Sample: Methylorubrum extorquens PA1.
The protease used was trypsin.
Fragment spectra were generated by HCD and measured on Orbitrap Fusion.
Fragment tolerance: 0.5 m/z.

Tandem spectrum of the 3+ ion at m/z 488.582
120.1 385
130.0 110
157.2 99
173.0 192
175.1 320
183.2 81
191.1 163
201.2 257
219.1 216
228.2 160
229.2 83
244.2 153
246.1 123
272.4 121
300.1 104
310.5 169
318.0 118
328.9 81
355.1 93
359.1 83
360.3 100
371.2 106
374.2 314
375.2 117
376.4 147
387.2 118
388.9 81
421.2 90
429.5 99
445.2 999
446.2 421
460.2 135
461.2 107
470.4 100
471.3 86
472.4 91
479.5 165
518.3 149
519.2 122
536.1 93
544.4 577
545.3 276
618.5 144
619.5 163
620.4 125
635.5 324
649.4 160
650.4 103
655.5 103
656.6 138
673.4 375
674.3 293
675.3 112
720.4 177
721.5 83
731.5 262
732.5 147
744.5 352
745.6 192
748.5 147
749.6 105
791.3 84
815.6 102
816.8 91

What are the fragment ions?
y1 = 175.1, y2 = 246.1, y3 = 374.2, y4 = 445.2, y5 = 544.4, y6 = 673.4, y7 = 744.5, b2 = 219.1, b5 = 518.3, b6 = 649.4, b7 = 720.4, b8 = 791.3, y2-H2O = 228.2, b2-H2O = 201.2, a2 = 191.1, Imm-F = 120.1, y5 isotope = 545.3, b7 isotope = 721.5, y7 isotope = 745.6

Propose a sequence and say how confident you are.
FALADMAAEVAQAR
Match probability: 99%
Lower-ranked matches: -

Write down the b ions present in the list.
b2, b5, b6, b7 and b8.

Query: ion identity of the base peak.
m/z 445.2 is identified as y4, representing the last 4 residues (AQAR), charge 1+.

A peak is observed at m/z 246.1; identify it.
m/z 246.1 is due to y2, that is, the last 2 residues (AR), charge 1+.